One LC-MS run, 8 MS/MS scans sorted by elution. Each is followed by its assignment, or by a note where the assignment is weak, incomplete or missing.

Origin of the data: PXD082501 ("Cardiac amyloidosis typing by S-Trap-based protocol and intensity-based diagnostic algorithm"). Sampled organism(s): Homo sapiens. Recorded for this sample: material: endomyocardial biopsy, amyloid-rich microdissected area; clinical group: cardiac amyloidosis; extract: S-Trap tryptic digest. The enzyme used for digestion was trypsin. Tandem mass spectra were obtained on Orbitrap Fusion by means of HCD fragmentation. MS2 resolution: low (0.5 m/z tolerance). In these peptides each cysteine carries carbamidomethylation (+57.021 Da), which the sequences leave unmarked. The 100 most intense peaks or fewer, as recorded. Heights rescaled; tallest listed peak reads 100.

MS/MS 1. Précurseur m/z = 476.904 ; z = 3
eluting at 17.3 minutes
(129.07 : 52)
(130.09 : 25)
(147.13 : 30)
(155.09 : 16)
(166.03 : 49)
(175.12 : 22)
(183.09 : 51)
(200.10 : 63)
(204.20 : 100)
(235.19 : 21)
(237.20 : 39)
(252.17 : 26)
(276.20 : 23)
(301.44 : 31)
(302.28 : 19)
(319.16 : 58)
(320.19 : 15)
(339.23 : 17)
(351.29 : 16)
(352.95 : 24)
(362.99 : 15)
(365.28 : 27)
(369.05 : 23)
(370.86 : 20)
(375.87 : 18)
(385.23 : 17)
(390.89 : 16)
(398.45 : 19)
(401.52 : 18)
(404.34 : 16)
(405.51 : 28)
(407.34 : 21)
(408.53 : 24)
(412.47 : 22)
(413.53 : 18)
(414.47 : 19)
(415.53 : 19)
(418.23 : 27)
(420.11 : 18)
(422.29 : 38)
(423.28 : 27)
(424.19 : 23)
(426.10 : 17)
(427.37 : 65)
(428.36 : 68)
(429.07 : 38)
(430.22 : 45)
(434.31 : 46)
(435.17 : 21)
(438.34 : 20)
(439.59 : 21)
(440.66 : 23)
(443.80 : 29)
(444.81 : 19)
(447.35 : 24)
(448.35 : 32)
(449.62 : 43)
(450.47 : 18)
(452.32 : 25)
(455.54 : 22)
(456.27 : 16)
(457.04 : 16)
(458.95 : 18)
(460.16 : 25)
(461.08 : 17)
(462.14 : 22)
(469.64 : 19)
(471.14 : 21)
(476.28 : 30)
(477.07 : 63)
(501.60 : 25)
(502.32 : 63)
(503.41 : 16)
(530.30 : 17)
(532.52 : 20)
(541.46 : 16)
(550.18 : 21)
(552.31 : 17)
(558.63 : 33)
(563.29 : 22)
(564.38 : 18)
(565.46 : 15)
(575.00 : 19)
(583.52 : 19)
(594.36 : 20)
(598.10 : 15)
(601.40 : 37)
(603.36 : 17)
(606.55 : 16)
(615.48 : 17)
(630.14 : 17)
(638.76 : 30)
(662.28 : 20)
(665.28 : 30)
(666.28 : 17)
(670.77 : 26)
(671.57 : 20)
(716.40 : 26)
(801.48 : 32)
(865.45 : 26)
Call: AQINHSIAM[+15.9949]QN[+0.9840]GK
Confidence: confident, 99%
Could also be: none close
Explained intensity: 22%
Species: Homo sapiens
Assignments: 129.07 y1-H2O; 147.13 y1; 183.09 b2-NH3; 200.10 b2; 204.20 y2; 319.16 y3; 418.23 b8++; 427.37 b4; 558.63 y10++; 594.36 y5; 615.48 y11++; 665.28 y6; 666.28 y6 M+1; 865.45 y8

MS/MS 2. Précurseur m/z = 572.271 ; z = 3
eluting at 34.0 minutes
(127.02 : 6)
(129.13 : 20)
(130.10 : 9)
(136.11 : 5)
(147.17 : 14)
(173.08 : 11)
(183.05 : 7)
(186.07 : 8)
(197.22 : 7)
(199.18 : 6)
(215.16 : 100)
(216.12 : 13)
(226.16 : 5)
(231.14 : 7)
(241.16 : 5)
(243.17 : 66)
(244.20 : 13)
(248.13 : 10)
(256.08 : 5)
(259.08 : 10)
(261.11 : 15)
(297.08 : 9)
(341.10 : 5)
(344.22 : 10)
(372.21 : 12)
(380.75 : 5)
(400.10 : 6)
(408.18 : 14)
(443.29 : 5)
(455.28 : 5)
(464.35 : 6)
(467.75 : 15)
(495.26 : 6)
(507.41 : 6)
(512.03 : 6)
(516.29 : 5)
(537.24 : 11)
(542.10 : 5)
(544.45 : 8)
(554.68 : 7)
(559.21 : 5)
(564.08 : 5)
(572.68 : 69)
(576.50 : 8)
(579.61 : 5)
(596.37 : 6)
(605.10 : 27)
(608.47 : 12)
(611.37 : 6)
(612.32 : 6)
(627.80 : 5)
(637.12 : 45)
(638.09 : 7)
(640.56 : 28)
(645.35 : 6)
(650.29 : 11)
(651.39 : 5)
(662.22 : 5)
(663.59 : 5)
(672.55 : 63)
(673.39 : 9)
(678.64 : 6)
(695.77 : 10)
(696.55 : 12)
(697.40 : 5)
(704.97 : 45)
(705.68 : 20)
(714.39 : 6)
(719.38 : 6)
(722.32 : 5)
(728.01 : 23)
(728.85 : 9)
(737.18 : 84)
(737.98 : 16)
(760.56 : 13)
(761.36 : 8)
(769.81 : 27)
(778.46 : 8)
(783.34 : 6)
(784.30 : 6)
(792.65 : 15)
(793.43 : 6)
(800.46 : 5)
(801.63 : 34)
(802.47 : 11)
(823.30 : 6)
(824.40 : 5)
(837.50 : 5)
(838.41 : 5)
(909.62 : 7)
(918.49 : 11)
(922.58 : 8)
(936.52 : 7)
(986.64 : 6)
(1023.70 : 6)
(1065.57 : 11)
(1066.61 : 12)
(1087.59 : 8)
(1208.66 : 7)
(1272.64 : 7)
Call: no confident match

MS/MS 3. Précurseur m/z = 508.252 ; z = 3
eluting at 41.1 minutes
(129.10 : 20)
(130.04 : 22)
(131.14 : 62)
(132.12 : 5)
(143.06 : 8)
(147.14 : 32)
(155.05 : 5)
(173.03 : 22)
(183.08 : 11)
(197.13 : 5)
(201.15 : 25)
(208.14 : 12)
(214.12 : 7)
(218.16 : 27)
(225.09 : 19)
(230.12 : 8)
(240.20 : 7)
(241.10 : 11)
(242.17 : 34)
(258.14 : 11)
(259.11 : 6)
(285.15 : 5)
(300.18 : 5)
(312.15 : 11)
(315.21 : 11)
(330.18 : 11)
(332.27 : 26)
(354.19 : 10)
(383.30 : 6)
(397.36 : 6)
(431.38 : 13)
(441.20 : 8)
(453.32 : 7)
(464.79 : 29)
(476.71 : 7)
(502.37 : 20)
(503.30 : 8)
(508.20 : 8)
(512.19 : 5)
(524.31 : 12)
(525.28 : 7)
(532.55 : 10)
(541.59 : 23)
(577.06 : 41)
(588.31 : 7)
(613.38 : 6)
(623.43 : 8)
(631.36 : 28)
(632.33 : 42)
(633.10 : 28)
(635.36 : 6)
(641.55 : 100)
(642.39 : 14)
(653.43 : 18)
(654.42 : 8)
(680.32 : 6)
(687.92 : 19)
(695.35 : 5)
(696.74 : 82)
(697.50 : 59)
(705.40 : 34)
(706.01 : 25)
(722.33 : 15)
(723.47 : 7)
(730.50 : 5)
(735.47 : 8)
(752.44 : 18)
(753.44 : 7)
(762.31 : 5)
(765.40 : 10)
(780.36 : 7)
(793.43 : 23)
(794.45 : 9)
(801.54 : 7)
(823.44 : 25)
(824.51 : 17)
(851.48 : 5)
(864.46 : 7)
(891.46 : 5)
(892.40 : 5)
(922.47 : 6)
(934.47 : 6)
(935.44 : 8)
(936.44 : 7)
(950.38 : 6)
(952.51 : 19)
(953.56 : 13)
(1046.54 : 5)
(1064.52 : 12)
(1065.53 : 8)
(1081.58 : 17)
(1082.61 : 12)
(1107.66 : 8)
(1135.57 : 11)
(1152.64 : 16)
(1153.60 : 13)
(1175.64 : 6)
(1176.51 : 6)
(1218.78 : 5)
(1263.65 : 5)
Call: LQEAEEAVEAVNAK with a sodium ion in place of a proton (+21.982 Da); the site is not settled
Confidence: probable, 90%
Could also be: none close
Species: Homo sapiens
Assignments: 129.10 y1-H2O; 147.14 y1; 201.15 y2-NH3; 214.12 a2; 218.16 y2; 225.09 b2-NH3; 242.17 b2; 315.21 y3-NH3; 332.27 y3; 354.19 b3-NH3; 397.36 b7++; 431.38 y4; 476.71 y9++; 502.37 y5; 503.30 y5 M+1; 541.59 y10++; 577.06 y11++; 613.38 y6-H2O; 631.36 y6; 632.33 y12-H2O++; 641.55 y12++; 653.43 b12++; 705.40 y13++; 722.33 b6; 723.47 b6 M+1; 730.50 y7; 793.43 b7; 794.45 b7 M+1; 801.54 y8; 934.47 y9-H2O; 935.44 y9-NH3; 952.51 y9; 953.56 y9 M+1; 1064.52 y10-NH3 or a10; 1081.58 y10; 1082.61 y10 M+1; 1135.57 y11-NH3; 1152.64 y11; 1153.60 y11 M+1; 1263.65 y12-H2O

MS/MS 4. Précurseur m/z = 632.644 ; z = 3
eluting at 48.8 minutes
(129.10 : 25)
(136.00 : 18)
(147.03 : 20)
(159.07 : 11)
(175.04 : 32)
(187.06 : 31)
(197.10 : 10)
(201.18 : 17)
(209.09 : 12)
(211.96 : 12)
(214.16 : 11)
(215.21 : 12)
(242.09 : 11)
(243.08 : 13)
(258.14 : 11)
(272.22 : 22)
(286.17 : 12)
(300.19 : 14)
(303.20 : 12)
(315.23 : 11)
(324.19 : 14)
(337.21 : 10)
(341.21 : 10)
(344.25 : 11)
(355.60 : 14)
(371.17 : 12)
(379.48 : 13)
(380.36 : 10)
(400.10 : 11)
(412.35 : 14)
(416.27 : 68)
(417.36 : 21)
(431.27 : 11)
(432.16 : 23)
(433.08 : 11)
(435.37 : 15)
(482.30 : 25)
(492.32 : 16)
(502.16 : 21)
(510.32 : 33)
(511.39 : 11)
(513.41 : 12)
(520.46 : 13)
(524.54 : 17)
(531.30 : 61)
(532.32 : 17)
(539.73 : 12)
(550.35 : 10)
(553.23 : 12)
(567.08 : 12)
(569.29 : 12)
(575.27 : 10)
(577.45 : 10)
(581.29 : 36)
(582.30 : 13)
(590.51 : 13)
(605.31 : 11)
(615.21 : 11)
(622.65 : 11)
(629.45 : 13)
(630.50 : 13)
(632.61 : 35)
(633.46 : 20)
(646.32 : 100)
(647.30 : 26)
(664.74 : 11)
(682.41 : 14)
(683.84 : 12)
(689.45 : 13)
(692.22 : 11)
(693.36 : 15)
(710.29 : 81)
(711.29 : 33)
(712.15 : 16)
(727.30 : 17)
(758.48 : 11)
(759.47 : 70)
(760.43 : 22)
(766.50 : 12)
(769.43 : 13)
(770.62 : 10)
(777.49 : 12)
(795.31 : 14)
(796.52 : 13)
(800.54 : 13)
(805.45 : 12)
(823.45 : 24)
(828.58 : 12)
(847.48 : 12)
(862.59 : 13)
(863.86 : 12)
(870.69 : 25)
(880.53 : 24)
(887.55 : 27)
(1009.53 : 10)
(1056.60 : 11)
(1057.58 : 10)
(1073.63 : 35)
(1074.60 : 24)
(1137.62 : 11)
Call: HADSVAELGEQIDS[+27.9949]LQR
Confidence: probable, 90%
Could also be: none close
Explained intensity: 46%
Species: Homo sapiens
Assignments: 175.04 y1; 209.09 b2; 286.17 y2-NH3; 303.20 y2; 324.19 b3; 412.35 b8++; 416.27 y3; 417.36 y3 M+1; 482.30 a5; 510.32 b5; 511.39 b5 M+1; 531.30 y4; 532.32 y4 M+1; 569.29 b11++; 581.29 b6; 582.30 b6 M+1; 646.32 y5; 647.30 y5 M+1; 710.29 b7; 711.29 b7 M+1; 759.47 y6; 760.43 y6 M+1; 805.45 b8-H2O; 823.45 b8; 887.55 y7; 1009.53 b10; 1073.63 y9; 1074.60 y9 M+1; 1137.62 b11

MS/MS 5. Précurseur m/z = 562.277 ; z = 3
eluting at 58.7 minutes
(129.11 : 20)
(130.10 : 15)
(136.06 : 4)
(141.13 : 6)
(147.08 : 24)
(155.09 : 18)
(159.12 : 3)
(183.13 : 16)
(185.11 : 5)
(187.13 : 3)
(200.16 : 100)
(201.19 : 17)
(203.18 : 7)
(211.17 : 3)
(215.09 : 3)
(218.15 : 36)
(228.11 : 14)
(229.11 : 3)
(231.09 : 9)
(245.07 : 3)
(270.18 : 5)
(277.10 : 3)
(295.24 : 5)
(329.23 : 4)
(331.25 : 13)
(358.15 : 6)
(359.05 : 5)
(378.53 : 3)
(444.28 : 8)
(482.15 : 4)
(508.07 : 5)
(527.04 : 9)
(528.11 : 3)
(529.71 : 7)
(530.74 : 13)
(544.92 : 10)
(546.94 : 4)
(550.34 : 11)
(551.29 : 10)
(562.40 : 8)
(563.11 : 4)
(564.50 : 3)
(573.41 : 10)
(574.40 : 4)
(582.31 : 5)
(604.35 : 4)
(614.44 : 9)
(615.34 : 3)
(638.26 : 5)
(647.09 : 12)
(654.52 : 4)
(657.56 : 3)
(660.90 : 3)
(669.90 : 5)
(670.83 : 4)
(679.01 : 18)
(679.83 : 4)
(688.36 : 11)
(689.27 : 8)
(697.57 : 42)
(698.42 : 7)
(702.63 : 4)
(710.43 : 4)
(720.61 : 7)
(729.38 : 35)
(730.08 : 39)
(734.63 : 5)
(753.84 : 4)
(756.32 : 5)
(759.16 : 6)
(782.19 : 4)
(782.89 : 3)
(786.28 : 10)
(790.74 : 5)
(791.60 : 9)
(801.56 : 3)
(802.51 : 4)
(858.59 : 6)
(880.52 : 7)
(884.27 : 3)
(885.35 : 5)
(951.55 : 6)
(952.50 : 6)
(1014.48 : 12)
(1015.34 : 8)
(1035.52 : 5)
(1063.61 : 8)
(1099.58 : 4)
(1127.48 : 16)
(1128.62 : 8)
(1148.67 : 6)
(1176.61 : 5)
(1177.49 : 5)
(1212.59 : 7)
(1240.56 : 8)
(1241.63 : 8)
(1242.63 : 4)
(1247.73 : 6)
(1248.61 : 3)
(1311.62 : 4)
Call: NLTEEM[+15.9949]AGLDEIIAK and a sodium ion in place of a proton (+21.982 Da), position not fixed by the fragments
Confidence: probable, 90%
Could also be: none close
Assignments: 129.11 y1-H2O; 147.08 y1; 200.16 a2 or y2-H2O; 218.15 y2; 228.11 b2; 329.23 b3; 331.25 y3; 444.28 y4; 573.41 y5; 574.40 y5 M+1; 614.44 y11++; 679.01 y12++; 688.36 y6; 729.38 y13++; 756.32 b6; 786.28 y14++; 801.56 y7; 858.59 y8; 884.27 b8; 1241.63 b11; 1242.63 b11 M+1

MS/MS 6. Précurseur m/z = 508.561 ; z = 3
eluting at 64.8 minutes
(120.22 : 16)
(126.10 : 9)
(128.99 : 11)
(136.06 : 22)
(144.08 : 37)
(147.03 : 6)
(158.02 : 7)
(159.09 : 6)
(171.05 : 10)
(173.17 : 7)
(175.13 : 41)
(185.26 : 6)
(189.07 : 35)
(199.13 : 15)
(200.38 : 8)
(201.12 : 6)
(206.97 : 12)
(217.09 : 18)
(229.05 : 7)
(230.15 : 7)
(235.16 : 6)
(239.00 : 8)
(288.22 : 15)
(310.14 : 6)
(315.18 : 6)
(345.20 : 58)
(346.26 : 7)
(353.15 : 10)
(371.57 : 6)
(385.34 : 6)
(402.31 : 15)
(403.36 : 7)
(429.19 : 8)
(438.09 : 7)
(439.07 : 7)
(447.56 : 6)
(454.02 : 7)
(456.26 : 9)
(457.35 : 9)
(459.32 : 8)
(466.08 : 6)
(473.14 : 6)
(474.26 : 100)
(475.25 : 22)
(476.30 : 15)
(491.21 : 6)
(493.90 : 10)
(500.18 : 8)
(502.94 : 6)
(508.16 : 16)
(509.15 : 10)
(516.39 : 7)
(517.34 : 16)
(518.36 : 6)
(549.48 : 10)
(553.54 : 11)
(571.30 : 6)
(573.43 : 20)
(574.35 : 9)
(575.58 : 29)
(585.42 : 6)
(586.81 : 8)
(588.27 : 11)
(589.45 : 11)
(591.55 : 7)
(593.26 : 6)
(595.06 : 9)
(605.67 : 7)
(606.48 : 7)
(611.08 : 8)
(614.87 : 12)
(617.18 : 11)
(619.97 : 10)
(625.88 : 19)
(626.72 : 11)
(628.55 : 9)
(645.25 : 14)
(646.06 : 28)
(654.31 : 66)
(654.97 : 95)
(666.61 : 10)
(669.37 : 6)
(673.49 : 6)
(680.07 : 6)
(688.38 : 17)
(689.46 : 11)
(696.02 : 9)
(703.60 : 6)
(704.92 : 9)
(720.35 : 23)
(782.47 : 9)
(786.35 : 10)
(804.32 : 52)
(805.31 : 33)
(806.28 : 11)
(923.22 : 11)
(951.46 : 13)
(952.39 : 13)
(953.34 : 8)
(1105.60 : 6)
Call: DTGTYEDFVEGLR + a sodium ion in place of a proton (+21.982 Da) (site open)
Confidence: probable, 90%
Could also be: none close
Species: Homo sapiens
Assignments: 120.22 imm F; 136.06 imm Y; 173.17 y3++; 175.13 y1; 189.07 a2; 199.13 b2-H2O; 217.09 b2; 288.22 y2; 345.20 y3; 456.26 y4-H2O; 474.26 y4; 475.25 y4 M+1; 493.90 y8++; 573.43 y5; 574.35 y5 M+1; 575.58 y9++; 625.88 y10++; 654.31 y11++; 704.92 y12++; 720.35 y6; 804.32 b7; 805.31 b7 M+1; 951.46 b8

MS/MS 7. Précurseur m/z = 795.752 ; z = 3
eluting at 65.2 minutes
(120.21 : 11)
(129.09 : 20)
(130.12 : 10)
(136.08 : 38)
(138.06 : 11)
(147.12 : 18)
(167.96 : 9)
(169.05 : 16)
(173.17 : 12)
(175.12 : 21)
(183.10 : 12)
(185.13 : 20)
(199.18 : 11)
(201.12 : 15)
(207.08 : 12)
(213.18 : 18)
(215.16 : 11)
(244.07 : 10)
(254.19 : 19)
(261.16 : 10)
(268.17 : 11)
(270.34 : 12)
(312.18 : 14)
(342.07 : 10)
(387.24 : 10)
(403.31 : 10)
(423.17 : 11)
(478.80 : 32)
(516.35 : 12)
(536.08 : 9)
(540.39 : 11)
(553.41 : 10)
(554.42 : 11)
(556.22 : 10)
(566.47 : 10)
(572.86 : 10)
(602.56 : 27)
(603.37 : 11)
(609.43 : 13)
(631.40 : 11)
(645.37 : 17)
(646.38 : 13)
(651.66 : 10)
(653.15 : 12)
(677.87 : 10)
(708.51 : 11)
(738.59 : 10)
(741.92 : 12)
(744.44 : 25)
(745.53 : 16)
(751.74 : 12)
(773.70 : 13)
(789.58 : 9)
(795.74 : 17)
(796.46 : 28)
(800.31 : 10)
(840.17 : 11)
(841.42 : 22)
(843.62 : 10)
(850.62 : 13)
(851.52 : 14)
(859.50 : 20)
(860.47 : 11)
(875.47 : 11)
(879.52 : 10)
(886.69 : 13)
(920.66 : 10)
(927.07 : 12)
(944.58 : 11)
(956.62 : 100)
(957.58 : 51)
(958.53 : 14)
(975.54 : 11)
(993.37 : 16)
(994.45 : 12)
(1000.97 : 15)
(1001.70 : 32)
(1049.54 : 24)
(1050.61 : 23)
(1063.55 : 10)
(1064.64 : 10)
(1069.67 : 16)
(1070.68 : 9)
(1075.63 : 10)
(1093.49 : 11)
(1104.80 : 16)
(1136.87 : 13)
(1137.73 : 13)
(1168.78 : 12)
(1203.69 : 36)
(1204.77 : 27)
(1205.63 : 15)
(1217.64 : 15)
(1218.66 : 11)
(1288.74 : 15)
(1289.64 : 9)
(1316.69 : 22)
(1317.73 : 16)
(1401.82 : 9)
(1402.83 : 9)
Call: ISAINDAGVGEPAVIPDVEIVER, carrying a sodium ion in place of a proton (+21.982 Da) at an undetermined site
Confidence: probable, 90%
Could also be: none close
Species: Homo sapiens
Assignments: 173.17 a2; 175.12 y1; 183.10 b2-H2O; 201.12 b2; 254.19 b3-H2O; 403.31 y3; 478.80 y8++; 516.35 y4; 609.43 b13++; 645.37 y5; 744.44 y6; 745.53 y6 M+1; 841.42 b9 or y7-H2O; 859.50 y7; 860.47 y7 M+1; 886.69 y17++; 956.62 y8; 957.58 y8 M+1; 1000.97 y19++; 1049.54 b11; 1069.67 y9; 1070.68 y9 M+1; 1136.87 y22++; 1168.78 y10; 1217.64 b13; 1218.66 b13 M+1; 1316.69 b14; 1317.73 b14 M+1

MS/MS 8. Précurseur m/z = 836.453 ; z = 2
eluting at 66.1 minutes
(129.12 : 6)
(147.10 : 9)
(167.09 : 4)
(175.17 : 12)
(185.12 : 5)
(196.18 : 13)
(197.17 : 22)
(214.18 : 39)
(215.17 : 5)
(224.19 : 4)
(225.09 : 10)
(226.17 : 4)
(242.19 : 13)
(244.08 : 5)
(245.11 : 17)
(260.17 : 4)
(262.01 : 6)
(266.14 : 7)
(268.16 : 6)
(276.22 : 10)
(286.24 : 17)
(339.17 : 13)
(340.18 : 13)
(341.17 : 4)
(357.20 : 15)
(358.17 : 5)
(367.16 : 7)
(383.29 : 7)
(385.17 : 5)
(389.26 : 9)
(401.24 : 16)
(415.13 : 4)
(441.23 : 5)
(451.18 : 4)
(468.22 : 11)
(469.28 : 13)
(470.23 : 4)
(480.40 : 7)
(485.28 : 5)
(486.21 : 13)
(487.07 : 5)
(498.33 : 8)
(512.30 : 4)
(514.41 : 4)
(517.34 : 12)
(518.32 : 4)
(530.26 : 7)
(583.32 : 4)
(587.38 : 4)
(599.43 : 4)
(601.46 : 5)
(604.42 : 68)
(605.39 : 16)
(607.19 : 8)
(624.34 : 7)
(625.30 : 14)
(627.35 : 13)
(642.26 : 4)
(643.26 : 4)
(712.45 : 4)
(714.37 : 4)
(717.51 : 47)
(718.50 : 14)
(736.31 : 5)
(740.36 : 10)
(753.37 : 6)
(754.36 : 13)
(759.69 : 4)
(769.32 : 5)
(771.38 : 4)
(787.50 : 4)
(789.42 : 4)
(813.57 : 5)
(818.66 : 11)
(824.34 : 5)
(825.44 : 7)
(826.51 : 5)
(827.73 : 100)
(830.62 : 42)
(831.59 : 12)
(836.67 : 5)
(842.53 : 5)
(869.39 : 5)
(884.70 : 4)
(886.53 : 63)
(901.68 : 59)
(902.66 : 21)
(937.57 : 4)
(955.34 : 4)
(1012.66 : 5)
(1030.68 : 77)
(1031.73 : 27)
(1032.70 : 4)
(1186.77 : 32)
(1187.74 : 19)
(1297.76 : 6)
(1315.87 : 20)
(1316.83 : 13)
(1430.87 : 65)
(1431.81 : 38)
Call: QLDEK[+27.9949]EALISQLTR
Confidence: probable, 90%
Could also be: none close
Explained intensity: 71%
Species: Homo sapiens
Assignments: 175.17 y1; 214.18 a2; 224.19 b2-H2O; 225.09 b2-NH3; 242.19 b2; 276.22 y2; 339.17 b3-H2O; 340.18 b3-NH3; 357.20 b3; 358.17 b3 M+1; 389.26 y3; 468.22 b4-H2O; 469.28 b4-NH3; 470.23 b4-NH3 M+1; 486.21 b4; 487.07 b4 M+1; 517.34 y4; 518.32 y4 M+1; 587.38 y5-NH3; 604.42 y5; 605.39 y5 M+1; 624.34 b5-H2O; 625.30 b5-NH3; 717.51 y6; 718.50 y6 M+1; 753.37 b6-H2O; 754.36 b6-NH3; 771.38 b6; 813.57 y7-NH3; 825.44 b7-NH3; 827.73 p-H2O++; 830.62 y7; 831.59 y7 M+1; 842.53 b7; 884.70 y8-NH3; 901.68 y8; 902.66 y8 M+1; 937.57 b8-H2O; 1012.66 y9-H2O; 1030.68 y9; 1031.73 y9 M+1; 1186.77 y10; 1187.74 y10 M+1; 1297.76 y11-H2O; 1315.87 y11; 1316.83 y11 M+1; 1430.87 y12; 1431.81 y12 M+1